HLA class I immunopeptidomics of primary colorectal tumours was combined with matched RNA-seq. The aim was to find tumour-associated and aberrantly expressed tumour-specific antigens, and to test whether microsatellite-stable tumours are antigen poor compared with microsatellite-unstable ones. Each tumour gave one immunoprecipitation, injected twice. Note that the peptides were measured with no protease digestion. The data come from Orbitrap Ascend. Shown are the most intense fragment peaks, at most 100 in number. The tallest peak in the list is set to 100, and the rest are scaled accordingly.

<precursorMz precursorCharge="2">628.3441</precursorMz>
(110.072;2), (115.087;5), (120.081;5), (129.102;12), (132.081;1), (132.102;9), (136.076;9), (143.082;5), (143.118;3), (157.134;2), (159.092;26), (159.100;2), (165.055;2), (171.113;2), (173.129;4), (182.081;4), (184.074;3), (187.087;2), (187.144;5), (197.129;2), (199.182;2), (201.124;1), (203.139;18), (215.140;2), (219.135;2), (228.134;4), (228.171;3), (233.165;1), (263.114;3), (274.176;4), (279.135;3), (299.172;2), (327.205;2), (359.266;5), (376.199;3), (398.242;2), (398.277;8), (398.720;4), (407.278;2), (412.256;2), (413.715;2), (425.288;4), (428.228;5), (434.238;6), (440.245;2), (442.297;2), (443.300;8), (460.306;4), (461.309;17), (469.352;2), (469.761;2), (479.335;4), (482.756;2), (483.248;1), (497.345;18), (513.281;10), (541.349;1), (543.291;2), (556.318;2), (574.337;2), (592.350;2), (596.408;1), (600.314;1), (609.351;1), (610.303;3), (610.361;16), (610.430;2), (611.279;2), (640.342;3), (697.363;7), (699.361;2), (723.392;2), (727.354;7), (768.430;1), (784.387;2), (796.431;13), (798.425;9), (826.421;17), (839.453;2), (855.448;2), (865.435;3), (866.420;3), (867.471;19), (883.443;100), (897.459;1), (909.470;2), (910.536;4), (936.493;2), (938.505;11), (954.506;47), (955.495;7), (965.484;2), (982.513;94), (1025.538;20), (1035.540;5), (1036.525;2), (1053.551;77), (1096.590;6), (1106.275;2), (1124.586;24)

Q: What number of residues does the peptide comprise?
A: 12 residues in total.

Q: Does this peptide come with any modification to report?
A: No reportable modification.

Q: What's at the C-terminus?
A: Leucine or isoleucine (L/I)

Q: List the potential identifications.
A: WPRESAVGVAAL - high, 99%

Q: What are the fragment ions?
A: 115.087 = internal AA-CO | 132.102 = y1 | 143.082 = internal AA | 143.118 = internal AV-CO | 159.092 = immonium W | 171.113 = internal AV | 203.139 = y2 | 228.134 = internal AVG | 274.176 = y3 | 299.172 = internal GVAA | 327.205 = internal AVGV | 413.715 = b7^2 | 440.245 = b3 | 482.756 = b9-H2O^2 | 483.248 = b9-NH3^2 | 640.342 = internal PRESAV | 699.361 = a6 | 727.354 = b6 | 798.425 = a7 | 826.421 = b7 | 855.448 = a8 | 865.435 = b8-H2O | 866.420 = b8-NH3 | 883.443 = b8 | 965.484 = b9-NH3 | 982.513 = b9 | 1035.540 = b10-H2O | 1036.525 = b10-NH3 | 1053.551 = b10 | 1096.590 = a11 | 1124.586 = b11

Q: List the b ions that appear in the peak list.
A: b3, b6, b7, b8, b9, b10 and b11.

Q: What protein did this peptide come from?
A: Baculoviral IAP repeat-containing protein 1 (NAIP, Q13075), residues 288 to 299.

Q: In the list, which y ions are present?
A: y1, y2 and y3.

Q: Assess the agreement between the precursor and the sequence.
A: Compared with the calculated m/z (628.3433), the error amounts to +1.3 ppm.